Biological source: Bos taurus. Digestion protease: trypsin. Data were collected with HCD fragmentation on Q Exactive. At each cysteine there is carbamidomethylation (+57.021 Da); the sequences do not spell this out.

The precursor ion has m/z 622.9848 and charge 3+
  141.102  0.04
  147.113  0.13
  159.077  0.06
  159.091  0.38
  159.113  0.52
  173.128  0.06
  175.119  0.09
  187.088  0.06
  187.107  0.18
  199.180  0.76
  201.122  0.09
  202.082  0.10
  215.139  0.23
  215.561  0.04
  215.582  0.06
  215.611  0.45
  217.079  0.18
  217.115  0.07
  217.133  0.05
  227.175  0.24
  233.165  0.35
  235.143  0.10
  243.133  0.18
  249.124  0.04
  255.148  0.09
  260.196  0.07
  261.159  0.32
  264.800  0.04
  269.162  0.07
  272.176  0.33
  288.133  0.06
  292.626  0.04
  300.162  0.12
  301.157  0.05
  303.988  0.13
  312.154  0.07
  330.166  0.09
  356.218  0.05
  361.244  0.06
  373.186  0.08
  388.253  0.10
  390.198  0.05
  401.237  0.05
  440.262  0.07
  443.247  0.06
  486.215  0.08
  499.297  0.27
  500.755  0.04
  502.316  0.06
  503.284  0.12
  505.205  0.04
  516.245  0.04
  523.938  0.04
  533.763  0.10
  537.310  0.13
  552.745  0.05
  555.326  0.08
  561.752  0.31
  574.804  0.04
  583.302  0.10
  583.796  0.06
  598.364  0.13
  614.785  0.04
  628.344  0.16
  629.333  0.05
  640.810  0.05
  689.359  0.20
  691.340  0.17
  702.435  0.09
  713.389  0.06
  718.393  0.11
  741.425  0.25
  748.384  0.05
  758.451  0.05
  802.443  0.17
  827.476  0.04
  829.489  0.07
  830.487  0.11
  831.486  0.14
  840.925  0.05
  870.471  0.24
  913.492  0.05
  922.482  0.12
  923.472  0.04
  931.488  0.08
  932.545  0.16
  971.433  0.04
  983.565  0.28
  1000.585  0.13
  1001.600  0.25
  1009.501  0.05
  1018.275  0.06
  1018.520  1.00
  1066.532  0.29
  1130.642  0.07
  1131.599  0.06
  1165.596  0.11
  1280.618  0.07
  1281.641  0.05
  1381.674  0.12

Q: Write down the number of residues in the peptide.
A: Residue count: 17.

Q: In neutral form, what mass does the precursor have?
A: 1865.933 Da, found by subtracting 1.00728 from the m/z and multiplying the difference by 3.

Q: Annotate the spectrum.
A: 147.113 is y1 +K, 260.196 is y2 +I, 361.244 is y3 +T, 555.326 is y5 +GH, 718.393 is y6 +Y, 922.482 is y8 +GF, 1009.501 is y9 +S, 1066.532 is y10 +G, 533.763 is y10²⁺, 1165.596 is y11 +V, 583.302 is y11²⁺, 1280.618 is y12 +D, 640.810 is y12²⁺, 1381.674 is y13 +T, 691.340 is y13²⁺, 840.925 is y15²⁺ +WI, 187.107 is b2 +SV, 373.186 is b3 +W, 537.310 is y5-H2O, 269.162 is y5-H2O²⁺, 159.113 is a2, 202.082 is int GSG, 312.154 is int ITD-H2O, 330.166 is int ITD, 516.245 is int WITD, 159.091 is immonium W

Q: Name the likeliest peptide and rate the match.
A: SVWITDVGSGFYGHTIK
Match confidence: 99%
Probably mixed in: LISELWDAGIK, charge 2, m/z 622.85; its peaks: 227.175 is b2, 388.253 is y4, 443.247 is b4, 503.284 is y5, 689.359 is y6, 802.443 is y7, 931.488 is y8, 1018.520 is y9, 1131.599 is y10